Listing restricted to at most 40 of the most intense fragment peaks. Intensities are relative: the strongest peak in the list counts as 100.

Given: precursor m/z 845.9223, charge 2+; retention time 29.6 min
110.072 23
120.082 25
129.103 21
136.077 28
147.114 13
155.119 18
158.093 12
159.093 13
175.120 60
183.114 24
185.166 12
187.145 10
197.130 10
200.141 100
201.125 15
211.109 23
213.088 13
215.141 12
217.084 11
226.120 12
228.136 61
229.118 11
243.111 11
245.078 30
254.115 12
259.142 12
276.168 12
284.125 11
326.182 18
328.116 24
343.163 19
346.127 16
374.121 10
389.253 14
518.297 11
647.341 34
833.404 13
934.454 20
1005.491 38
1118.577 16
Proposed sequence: NLDETIATADEEITR - 0.99
PTMs: none
Formula: C69H115N19O30
Monoisotopic mass: 1689.8057 Da
Bonds covered: 11 of 14
Residues the ladder does not order: N1-L2, E4-T5, A9-D10
Fragment assignments: 200.141 a2, 228.136 b2, 175.120 y1, 1005.491 y9, 647.341 y5, 245.078 internal DE, 328.116 internal DET-H2O, 211.109 b2-NH3, 934.454 y8, 343.163 b3, 346.127 internal DET, 1118.577 y10, 201.125 internal LD-CO, 389.253 y3, 833.404 y7, 215.141 internal TI, 276.168 y2, 158.093 y1-NH3, 259.142 y2-NH3, 518.297 y4, 229.118 internal LD, 217.084 internal DE-CO, 374.121 internal DEE, 187.145 internal TI-CO, 197.130 internal TI-H2O

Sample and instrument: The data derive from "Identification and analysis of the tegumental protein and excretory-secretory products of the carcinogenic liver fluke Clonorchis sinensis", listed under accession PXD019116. The study covers Rattus norvegicus and Clonorchis sinensis. Experimental condition: time: adult stage. Protease for the digest: trypsin. Recorded on LTQ Orbitrap Elite.